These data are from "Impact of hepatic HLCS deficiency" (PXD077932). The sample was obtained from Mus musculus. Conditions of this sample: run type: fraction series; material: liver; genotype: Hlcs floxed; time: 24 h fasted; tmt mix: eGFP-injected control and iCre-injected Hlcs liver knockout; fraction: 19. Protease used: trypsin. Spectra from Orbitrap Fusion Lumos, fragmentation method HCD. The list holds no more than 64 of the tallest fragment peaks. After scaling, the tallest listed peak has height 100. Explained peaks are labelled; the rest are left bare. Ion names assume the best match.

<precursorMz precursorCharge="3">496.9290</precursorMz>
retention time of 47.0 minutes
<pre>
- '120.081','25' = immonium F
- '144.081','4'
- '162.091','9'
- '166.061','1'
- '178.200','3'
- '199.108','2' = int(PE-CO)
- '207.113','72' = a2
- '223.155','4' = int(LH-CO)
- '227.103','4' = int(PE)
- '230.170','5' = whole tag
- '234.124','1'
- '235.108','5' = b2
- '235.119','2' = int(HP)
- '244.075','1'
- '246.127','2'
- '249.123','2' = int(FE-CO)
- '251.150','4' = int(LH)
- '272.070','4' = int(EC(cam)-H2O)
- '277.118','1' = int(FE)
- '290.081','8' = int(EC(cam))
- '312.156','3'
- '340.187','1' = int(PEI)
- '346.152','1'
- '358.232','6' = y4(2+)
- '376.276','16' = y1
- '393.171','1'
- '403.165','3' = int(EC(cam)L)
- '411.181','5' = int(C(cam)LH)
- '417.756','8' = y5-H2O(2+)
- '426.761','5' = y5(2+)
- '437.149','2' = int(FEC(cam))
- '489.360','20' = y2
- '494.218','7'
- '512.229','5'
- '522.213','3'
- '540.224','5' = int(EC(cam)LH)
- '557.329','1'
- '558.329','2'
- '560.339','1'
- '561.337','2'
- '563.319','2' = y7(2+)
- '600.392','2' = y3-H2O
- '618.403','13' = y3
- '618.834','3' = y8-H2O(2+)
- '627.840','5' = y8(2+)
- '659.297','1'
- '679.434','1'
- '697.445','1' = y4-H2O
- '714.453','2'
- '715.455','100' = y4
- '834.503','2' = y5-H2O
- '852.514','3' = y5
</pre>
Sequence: SFEC(cam)LHPEIK(tmt) - confident, 99%
Modifications: carbamidomethylation on C4 and a TMT 6/10/11-plex tag on K10; Formula: C64[13C]4H106N15[15N]O19S; Mass error: +0.4 ppm; Explained intensity: 86%; Cleavages seen: 7 of 9; Protein match: Complement factor I (Cfi, Q61129); Location: 93-102; Taxon: Mus musculus; Neutral mass: 1487.765 Da